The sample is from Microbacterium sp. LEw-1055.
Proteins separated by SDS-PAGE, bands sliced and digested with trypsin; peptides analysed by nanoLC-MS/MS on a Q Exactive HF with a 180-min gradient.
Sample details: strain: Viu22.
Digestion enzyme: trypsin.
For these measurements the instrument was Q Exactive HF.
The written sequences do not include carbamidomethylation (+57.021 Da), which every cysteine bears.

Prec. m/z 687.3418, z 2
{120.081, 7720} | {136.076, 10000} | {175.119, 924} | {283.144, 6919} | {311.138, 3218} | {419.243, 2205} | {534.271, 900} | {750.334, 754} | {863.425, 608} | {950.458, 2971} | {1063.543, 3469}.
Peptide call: FYLSLTDDLMR
Chance of being right: 0.99
Precursor error: -0.5 ppm | Matched intensity: 100% | Cleavages seen: 7 of 10 | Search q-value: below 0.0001
Peak assignments: 120.081 is imm(F); 136.076 is imm(Y); 175.119 is y1; 283.144 is a2; 311.138 is b2; 419.243 is y3; 534.271 is y4; 750.334 is y6; 863.425 is y7; 950.458 is y8; 1063.543 is y9